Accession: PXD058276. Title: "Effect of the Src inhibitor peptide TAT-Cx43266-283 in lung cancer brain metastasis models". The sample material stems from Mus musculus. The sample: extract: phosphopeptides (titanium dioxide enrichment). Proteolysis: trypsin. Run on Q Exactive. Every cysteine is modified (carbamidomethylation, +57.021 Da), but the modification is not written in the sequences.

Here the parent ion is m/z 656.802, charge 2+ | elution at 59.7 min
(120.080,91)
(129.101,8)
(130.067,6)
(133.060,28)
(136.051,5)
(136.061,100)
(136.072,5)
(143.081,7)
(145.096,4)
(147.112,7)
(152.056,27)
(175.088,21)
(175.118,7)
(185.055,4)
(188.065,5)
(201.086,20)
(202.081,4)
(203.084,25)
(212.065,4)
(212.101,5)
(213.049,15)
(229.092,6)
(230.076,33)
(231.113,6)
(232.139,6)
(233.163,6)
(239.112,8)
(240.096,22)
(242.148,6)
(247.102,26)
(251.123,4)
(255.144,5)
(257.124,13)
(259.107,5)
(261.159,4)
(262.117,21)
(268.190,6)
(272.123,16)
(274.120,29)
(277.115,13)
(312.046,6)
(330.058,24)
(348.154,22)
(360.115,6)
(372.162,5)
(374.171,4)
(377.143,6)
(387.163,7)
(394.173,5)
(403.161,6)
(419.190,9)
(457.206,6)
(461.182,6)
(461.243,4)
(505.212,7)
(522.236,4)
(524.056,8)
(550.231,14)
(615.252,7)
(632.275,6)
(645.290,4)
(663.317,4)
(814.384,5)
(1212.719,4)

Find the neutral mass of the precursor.
1311.589 Da, i.e. (m/z − 1.00728) × 2.

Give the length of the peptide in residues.
Length: 11 residues.

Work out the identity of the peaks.
m/z 133.060: y1 +N
m/z 247.102: y2 +N
m/z 394.173: y3 +F
m/z 522.236: y4 +Q
m/z 203.084: b2 +MA
m/z 274.120: b3 +A
m/z 403.161: b4 +E
m/z 550.231: b5 +F
m/z 663.317: b6 +I
m/z 229.092: y2-H2O
m/z 230.076: y2-NH3
m/z 377.143: y3-NH3
m/z 505.212: y4-NH3
m/z 175.088: a2
m/z 272.123: internal AAE
m/z 348.154: internal AEF
m/z 419.190: internal AAEF
m/z 120.080: immonium F

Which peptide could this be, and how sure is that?
MAAEFIQQFNN (prob. 0.99)

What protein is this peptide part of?
Vesicle-fusing ATPase (Nsf, P46460), residues 117 to 127.